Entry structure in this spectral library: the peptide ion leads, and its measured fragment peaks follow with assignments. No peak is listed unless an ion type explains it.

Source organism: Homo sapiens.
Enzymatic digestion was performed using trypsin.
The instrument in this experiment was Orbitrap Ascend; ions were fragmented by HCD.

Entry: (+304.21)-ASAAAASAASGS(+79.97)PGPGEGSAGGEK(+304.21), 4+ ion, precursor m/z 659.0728
141.066 <6> [SA-H2O internal]
155.081 <6> [PG internal]
159.076 <12> [SA internal]
187.071 <7> [GE internal]
212.103 <22> [GPG internal]
230.113 <5> [SAA internal]
281.679 <9> [y2-H2O++]
284.124 <12> [PGE internal]
305.214 <5> [whole tag]
338.701 <56> [y4-H2O++]
341.145 <11> [GPGE internal]
374.220 <28> [y5-H2O++]
376.251 <8> [b1]
417.736 <17> [y6-H2O++]
438.197 <6> [PGPGE internal]
451.320 <72> [y1]
534.321 <34> [b3]
580.363 <19> [y2]
587.805 <5> [y10-H2O++]
596.810 <26> [y10++]
605.358 <100> [b4]
637.384 <37> [y3]
664.842 <8> [y12-H2O++]
673.847 <47> [y12++]
676.395 <64> [b5]
694.405 <83> [y4]
708.357 <6> [y13-H3PO4++]
736.868 <9> [y14-H3PO4++]
747.432 <31> [b6]
765.442 <25> [y5]
815.901 <5> [y16-H3PO4++]
816.455 <20> [b7-H2O]
834.464 <15> [b7]
852.475 <11> [y6]
887.489 <9> [b8-H2O]
905.500 <7> [b8]
909.495 <24> [y7]
976.537 <13> [b9]
1038.542 <5> [y8]
1063.570 <5> [b10]
1189.614 <5> [b12-H3PO4]
1192.615 <9> [y10]
1249.634 <7> [y11]
Probability: 0.98